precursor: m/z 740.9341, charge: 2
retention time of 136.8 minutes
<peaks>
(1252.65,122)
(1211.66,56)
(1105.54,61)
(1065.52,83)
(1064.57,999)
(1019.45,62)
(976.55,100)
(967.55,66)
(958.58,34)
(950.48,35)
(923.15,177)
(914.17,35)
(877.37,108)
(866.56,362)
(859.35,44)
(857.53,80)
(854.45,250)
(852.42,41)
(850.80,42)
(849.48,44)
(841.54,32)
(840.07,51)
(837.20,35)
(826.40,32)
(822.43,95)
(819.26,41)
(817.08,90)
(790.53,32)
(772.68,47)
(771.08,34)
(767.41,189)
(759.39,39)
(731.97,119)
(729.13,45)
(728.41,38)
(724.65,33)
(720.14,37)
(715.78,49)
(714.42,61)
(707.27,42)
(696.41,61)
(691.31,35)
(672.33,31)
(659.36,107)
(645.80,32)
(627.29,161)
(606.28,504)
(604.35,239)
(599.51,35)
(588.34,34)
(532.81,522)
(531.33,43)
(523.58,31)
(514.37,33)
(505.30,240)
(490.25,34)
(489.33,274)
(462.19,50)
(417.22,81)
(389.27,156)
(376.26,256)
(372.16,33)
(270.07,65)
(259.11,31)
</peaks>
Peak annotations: {"y2": 489.33, "y1": 376.26, "y5": 854.45, "y3": 604.35, "y4": 767.41, "b3": 627.29, "parent-H2O 2+": 731.97, "b5": 877.37, "b7": 1105.54, "b4-H2O": 696.41, "b4": 714.42, "a5": 849.48, "b5-H2O": 859.35, "b2": 490.25}
First choice: [TMT6plex]-FLHSYDLK[TMT6plex]
Confidence: very strong
Also possible: -
Modifications: a TMT 6/10/11-plex tag on the N-terminus and a TMT 6/10/11-plex tag on K8
Formula: C65[13C]8H111N13[15N]2O17
Monoisotopic mass: 1479.8491 Da
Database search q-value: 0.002
Source protein: Zinc finger and BTB domain-containing protein 7B (ZBTB7B, O15156)
Protein positions: 411-418
Measured neutral mass: 1479.854 Da
Stretches of unproven order: F1-L2

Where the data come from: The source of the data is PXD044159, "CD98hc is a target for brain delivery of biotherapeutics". The origin of the sample is Homo sapiens. Cleavage enzyme: trypsin. Measured on Orbitrap Fusion (CID). Fragment tolerance: 0.5 m/z.